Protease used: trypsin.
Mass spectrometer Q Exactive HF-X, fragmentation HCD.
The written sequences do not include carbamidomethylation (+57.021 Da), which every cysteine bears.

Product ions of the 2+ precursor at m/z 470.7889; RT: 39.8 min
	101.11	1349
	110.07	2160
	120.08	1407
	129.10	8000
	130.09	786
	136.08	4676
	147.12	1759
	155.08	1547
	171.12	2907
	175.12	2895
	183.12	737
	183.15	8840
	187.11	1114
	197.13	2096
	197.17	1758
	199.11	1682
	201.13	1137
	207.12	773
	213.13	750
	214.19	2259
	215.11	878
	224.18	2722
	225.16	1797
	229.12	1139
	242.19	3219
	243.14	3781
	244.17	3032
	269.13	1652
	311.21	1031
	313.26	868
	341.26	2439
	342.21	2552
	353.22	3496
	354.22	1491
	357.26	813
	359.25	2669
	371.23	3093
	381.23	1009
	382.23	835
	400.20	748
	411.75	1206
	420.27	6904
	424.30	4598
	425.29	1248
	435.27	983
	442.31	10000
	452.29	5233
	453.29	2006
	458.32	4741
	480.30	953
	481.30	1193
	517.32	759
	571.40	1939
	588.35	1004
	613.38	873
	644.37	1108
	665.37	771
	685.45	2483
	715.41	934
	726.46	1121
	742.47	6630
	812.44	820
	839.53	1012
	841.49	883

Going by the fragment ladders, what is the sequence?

The neutral mass of the precursor (m/z 470.7889, 2+) is 939.563 Da.

Series: y; read from: C-terminus; start: water plus a proton (19.018):
y1 175.12: +156.10 = R
y3 359.25: +184.13 = a gap, perhaps A + L/I
y4 458.32: +99.07 = V
y5 571.40: +113.08 = L/I
y6 685.45: +114.05 = N
y7 742.47: +57.02 = G
y8 839.53: +97.06 = P
What remains between the final y ion and the whole peptide (MH+)? 101.04 = T

Together the steps give TPGNLV<gap 184.13>R, with each open stretch written as its mass. L stands for leucine or isoleucine, which have the same mass.

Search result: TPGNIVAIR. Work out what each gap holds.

AI weighs 184.121, for the gap of 184.13.
Peptide mass: 939.550 Da (calculated).

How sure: firm, 99%
Ions assigned:
420.27 → y(8)²⁺
742.47 → y(7)
458.32 → y(4)
171.12 → a(2)
175.12 → y(1)
359.25 → y(3)
685.45 → y(6)
571.40 → y(5)
199.11 → b(2)
269.13 → PGN internal
411.75 → y(8)-NH3²⁺
839.53 → y(8)